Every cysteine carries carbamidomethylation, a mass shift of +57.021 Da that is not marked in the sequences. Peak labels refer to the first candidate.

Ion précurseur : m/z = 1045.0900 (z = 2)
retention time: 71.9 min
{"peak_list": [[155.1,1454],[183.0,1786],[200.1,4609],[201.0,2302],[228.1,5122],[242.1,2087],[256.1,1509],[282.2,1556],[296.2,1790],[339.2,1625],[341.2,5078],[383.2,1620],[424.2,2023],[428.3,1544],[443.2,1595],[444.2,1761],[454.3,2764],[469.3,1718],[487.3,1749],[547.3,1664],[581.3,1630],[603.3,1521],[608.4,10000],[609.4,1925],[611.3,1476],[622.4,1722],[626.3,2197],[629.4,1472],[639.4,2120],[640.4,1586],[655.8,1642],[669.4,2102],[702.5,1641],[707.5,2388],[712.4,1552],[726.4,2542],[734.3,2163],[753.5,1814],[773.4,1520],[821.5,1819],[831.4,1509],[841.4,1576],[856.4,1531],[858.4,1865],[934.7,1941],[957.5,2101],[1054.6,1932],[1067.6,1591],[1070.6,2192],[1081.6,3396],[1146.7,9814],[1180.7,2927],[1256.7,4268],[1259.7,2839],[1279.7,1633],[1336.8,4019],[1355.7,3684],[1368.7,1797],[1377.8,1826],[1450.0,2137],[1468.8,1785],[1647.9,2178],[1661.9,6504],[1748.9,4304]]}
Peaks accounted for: y1 +K(+8) = 155.1, y5 = 608.4, y6 +V = 707.5, y7 +N = 821.5, y9 +FL = 1081.6, y10 +V = 1180.7, y11 +V = 1279.7, y12 +G = 1336.8, y12++ = 669.4, y13 +L = 1450.0, y15 +PD = 1661.9, y16 +S = 1748.9, b2 +NL = 228.1, b3 +I = 341.2, b4 +S = 428.3, b7 +PDL = 753.5, b6-H2O = 622.4, a2 = 200.1, y5 isotope = 609.4
Ranking:
1) NLISPDLGVVFLNVPENLK(+8) (prob. 99%)
Mods: a heavy SILAC label on K19; Calculated mass: 2088.1710 Da; Cleavages seen: 12 of 18; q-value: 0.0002; Protein: Microtubule-associated protein 1B (MAP1B, P46821); Protein positions: 348-366

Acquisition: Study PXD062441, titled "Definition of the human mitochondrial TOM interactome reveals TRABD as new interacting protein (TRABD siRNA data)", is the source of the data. This one is from Homo sapiens. Cleaved with trypsin. MS2 spectra: HCD, acquired on Orbitrap Ascend. MS2 resolution: low (0.5 m/z tolerance).